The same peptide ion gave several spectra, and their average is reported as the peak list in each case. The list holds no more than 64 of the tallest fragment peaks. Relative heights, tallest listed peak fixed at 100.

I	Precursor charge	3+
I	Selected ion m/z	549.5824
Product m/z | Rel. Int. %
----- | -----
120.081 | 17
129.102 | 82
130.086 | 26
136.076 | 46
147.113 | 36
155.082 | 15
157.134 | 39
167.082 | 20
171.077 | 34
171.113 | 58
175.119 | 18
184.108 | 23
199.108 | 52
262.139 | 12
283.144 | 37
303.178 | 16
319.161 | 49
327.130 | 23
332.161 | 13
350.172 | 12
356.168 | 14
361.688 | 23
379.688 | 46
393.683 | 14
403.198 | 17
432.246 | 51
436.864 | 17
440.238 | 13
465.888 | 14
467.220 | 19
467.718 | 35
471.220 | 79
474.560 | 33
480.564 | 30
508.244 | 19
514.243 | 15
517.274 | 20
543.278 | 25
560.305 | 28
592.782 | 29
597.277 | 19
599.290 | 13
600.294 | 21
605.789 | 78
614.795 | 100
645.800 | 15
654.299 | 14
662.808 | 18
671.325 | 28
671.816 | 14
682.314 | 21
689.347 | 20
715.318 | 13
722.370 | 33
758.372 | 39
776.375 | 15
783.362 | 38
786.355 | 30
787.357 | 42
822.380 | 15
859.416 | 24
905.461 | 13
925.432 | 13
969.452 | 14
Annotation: 147.113 (y1); 262.139 (y2); 319.161 (y3); 432.246 (y4); 560.305 (y5); 689.347 (y6); 199.108 (b2); 467.220 (b5); 682.314 (b7); 129.102 (y1-H2O); 130.086 (y1-NH3); 543.278 (y5-NH3); 171.113 (a2)
Plausible peptides:
1. TPNPGNTM(+15.99)S(+42.01)EQLGDK (very high, 99%)
Mods: oxidation on M8 and acetylation on S9; Matched intensity: 26%; Source protein: ATP-dependent zinc metalloprotease FtsH (ftsH, P0AAI3); Protein positions: 630-644; Taxon: Escherichia coli; Residues whose order the peaks leave open: T1-P2, N3-G5, N6-T7, M8-S9

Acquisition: Organism of origin: Escherichia coli. Dissociation method: HCD.